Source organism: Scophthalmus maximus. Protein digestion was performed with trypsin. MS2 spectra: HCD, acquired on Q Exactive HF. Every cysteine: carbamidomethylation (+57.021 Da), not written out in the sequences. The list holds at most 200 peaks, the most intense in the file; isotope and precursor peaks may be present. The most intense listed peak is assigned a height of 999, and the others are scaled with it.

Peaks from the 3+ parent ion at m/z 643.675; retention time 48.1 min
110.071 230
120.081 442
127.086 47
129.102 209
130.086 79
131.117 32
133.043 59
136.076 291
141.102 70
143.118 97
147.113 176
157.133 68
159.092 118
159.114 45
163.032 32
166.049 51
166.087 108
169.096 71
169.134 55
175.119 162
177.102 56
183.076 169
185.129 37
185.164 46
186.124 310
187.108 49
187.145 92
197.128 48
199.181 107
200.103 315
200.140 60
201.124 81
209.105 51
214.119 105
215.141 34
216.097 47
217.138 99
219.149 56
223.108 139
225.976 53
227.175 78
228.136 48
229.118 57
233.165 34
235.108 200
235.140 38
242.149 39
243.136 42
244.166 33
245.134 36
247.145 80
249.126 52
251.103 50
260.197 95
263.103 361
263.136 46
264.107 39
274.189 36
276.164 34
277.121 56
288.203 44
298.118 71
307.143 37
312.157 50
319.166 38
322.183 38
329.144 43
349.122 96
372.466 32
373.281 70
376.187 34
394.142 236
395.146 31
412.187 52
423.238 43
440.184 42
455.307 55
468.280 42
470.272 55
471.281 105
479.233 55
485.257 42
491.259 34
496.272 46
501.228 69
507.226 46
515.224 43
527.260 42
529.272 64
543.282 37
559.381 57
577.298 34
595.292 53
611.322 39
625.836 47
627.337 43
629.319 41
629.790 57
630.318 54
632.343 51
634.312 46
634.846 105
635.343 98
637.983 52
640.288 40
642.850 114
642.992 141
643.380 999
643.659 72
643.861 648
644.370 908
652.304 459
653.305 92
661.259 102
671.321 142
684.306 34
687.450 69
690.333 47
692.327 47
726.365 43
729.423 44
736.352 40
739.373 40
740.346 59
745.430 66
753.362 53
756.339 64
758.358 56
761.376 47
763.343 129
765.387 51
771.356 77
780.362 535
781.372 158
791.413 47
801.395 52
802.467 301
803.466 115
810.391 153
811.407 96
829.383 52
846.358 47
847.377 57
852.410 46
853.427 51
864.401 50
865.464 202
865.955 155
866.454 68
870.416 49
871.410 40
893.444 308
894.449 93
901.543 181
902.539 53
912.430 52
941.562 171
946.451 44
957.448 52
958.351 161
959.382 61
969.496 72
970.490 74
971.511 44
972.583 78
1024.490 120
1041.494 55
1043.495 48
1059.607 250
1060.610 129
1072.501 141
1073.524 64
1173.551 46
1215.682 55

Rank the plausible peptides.
AQPGSLCGVSAVDQSVLIK, probability 99%

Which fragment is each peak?
147.113 y1 | 260.197 y2 | 373.281 y3 | 187.145 y3^2 | 559.381 y5 | 687.450 y6 | 802.467 y7 | 901.543 y8 | 972.583 y9 | 1059.607 y10 | 1215.682 y12 | 865.464 y17^2 | 200.103 b2 | 771.356 b8 | 870.416 b9 | 957.448 b10 | 129.102 y1-H2O | 130.086 y1-NH3 | 183.076 b2-NH3 | 852.410 b9-H2O | 133.043 imm. C(cam) | 803.466 y7 M+1 | 902.539 y8 M+1 | 1060.610 y10 M+1

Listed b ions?
b2, b8, b9 and b10.